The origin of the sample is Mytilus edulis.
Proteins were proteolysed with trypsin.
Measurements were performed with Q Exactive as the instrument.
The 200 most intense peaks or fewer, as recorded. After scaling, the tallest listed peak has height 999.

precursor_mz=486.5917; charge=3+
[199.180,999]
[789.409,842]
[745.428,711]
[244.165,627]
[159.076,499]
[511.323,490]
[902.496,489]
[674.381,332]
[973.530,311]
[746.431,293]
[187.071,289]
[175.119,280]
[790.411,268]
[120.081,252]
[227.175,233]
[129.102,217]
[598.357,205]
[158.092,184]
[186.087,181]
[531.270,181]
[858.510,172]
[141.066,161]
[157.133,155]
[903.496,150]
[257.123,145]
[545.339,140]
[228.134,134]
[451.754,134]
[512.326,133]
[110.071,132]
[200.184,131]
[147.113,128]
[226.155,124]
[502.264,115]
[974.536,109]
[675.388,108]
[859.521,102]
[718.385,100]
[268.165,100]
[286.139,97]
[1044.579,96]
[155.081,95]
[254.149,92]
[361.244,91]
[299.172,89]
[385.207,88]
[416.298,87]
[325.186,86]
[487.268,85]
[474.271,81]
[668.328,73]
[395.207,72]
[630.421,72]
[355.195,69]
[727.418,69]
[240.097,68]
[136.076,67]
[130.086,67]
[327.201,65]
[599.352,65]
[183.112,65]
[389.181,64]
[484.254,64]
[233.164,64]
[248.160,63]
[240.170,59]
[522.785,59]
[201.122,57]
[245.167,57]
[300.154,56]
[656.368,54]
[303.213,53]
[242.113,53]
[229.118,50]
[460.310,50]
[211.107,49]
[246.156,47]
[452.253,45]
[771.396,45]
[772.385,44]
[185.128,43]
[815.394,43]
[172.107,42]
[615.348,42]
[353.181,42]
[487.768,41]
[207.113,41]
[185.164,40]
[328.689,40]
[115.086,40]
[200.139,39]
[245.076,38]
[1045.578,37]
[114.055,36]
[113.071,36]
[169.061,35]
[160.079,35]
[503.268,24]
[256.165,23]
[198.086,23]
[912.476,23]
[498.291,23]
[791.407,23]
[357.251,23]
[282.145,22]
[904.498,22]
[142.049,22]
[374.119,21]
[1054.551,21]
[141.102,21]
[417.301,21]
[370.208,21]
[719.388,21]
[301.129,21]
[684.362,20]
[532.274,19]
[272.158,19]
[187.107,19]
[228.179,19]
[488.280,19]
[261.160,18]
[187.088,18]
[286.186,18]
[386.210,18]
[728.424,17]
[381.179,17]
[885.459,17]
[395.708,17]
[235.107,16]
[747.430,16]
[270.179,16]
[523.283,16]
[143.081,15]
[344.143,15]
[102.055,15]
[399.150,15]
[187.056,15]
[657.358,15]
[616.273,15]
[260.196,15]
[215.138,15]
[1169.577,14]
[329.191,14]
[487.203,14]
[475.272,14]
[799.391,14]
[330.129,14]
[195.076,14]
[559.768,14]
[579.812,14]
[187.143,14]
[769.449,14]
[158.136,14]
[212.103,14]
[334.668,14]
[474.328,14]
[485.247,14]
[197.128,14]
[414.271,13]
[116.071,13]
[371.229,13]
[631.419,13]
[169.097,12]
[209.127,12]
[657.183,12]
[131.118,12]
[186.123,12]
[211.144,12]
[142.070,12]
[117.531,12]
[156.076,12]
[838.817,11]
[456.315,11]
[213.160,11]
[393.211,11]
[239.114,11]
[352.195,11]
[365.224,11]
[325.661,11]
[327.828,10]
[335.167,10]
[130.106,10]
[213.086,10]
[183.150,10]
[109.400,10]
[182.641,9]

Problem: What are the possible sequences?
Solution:
* DALNAAIDEEIKR (prob. 99%)

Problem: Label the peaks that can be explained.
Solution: imm E = 102.055, y1-NH3 = 158.092, a2 = 159.076, a2 isotope = 160.079, b2-H2O = 169.061, y1 = 175.119, b2 = 187.071, y3-NH3^2 = 200.139, int AAI = 256.165, int NAA = 257.123, a3 = 272.158, b3-H2O = 282.145, y2-NH3 = 286.186, int ALN = 299.172, b3 = 300.154, y2 = 303.213, y5-H2O^2 = 328.689, y5-H2O^2 isotope = 329.191, int ALNA = 370.208, int EIK = 371.229, int DEE = 374.119, y6^2 = 395.207, y6^2 isotope = 395.708, y3 = 416.298, y3 isotope = 417.301, y7^2 = 451.754, y7^2 isotope = 452.253, int IDEE = 487.203, y9^2 = 522.785, y9^2 isotope = 523.283, y4 = 545.339, y10^2 = 579.812, y5-H2O = 656.368, y5-NH3 = 657.358, y5 = 674.381, y5 isotope = 675.388, y6-H2O = 771.396, y6-NH3 = 772.385, y6 = 789.409, y6 isotope = 790.411, y6 2nd isotope = 791.407, y7-NH3 = 885.459, y7 = 902.496, y7 isotope = 903.496, y7 2nd isotope = 904.498, y8 = 973.530, y8 isotope = 974.536

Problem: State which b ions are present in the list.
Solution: b2 and b3.

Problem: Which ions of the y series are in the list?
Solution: y1, y2, y3, y4, y5, y6, y7, y8, y9 and y10.

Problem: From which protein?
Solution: Pyruvate dehydrogenase E1 component subunit beta (MEDL_38366, A0A8S3T3Y9), residues 37 to 49; number of other genes with the same peptide: 1.

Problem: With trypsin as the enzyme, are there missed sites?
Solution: Missed cleavage count: 1; located after K12.